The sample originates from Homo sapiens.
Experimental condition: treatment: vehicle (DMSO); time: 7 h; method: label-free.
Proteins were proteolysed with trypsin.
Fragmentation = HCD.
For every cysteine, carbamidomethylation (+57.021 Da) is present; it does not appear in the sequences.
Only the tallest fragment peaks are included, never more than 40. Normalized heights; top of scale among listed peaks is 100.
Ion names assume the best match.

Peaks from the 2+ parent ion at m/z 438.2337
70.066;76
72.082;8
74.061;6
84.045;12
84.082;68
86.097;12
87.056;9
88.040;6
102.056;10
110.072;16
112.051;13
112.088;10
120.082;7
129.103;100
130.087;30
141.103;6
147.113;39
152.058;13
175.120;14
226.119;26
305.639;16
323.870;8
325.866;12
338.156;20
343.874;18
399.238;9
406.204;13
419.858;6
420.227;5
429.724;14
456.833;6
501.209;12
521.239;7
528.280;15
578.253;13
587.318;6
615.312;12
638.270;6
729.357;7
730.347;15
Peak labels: 147.113 -> y1 +K, 399.238 -> b3 +RLE, 528.280 -> b4 +E, 615.312 -> b5 +S, 729.357 -> b6 +N, 129.103 -> y1-H2O, 130.087 -> y1-NH3, 587.318 -> a5, 429.724 -> precursor-NH3++, 84.045 -> imm(E-H2O), 84.082 -> imm(K-NH3), 86.097 -> imm(L/I), 87.056 -> imm(N), 102.056 -> imm(E), 112.088 -> imm(R-NH3)
Putative IDs:
1) RLEESNK (0.95)
Formula: C35H62N12O14
Precursor mass error: +2.3 ppm
Intensity explained: 50%
Cleavages seen: 4 of 6
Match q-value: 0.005
Taxon: Homo sapiens
Precursor neutral mass: 874.453 Da
Residues whose order the peaks leave open: R1-E3
Probably mixed in: DGRGDHPGDSGSR (3+, m/z 438.19): 175.120 -> y1, 406.204 -> y4, 501.209 -> b5, 578.253 -> y6, 638.270 -> b6